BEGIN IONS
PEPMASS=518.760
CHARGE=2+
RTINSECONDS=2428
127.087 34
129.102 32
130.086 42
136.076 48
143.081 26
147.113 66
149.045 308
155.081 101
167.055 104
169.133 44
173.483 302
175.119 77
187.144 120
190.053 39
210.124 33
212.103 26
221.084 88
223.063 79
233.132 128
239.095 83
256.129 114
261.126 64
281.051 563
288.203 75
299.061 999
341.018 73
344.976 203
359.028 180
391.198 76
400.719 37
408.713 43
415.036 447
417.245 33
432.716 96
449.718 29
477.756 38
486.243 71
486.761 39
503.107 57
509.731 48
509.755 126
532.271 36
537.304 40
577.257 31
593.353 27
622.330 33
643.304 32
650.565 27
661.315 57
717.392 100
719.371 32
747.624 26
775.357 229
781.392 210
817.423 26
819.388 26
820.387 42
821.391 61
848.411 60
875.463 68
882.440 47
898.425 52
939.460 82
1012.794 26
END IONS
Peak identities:
- 781.392: y6
- 509.755: p-H2O²⁺
- 256.129: b3
- 155.081: b2
- 717.392: y6-CH4SO
- 432.716: y7-H2O²⁺
- 939.460: y8
- 391.198: y6²⁺
- 875.463: y8-CH4SO
- 147.113: y1
- 136.076: imm(Y)
- 882.440: y7
- 130.086: y1-NH3
- 537.304: y4
- 486.761: p-CH4SO²⁺
- 127.087: a2
- 129.102: y1-H2O
Call: PGTPM[+15.9949]YNIK
Certainty: almost certain, 98%
Other possibilities: n/a
Intensity explained: 20%
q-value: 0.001
Source protein: Elongation factor Tu, chloroplastic (CHLRE_12g516200v5, A8JHX9)

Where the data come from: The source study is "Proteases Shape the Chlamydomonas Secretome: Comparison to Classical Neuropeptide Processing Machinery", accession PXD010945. Species of origin: Chlamydomonas reinhardtii. Sample conditions: material: soluble secretome of mating gametes; extract: SDS-PAGE gel slice, tryptic digest. The proteins had been digested by trypsin. Instrument: Orbitrap Fusion; fragmentation: HCD.